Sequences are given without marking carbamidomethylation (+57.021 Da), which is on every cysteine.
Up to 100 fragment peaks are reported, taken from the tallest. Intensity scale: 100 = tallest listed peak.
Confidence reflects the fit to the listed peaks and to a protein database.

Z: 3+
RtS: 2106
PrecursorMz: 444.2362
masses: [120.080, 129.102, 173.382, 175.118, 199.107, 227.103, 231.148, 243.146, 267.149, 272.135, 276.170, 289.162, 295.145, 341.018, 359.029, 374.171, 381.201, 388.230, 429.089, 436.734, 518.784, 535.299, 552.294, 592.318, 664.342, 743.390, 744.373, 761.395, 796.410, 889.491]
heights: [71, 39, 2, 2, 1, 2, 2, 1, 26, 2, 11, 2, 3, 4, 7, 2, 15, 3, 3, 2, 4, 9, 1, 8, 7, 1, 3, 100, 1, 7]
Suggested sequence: FFFKPEFVNR - firm
Modifications: none
Calculated mass: 1329.6870 Da
Precursor error: -0.2 ppm
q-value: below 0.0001
Source protein: Chaperone protein ClpB (clpB, A0A0D8FVV8)
Location: 717-726
Peak identities: [(120.080, "immonium F"), (175.118, "y1"), (199.107, "int(PE-CO)"), (227.103, "int(PE)"), (267.149, "a2"), (272.135, "y2-NH3"), (276.170, "int(FK)"), (289.162, "y2"), (295.145, "b2"), (374.171, "int(PEF)"), (381.201, "y6 2+"), (388.230, "y3"), (436.734, "y7-NH3 2+"), (518.784, "y8 2+"), (535.299, "y4"), (552.294, "b4-H2O"), (592.318, "y9 2+"), (664.342, "y5"), (743.390, "y6-H2O"), (744.373, "y6-NH3"), (761.395, "y6"), (796.410, "b6"), (889.491, "y7")]

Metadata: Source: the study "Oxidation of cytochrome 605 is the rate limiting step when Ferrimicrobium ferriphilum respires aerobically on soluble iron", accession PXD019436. The sample analysed here came from Ferrimicrobium acidiphilum DSM 19497. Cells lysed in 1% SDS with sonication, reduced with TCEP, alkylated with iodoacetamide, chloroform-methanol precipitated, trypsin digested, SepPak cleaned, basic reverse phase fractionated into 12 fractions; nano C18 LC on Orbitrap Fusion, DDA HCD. The digestion used trypsin. The fragmentation method was HCD, and the measurements were made on Orbitrap Fusion.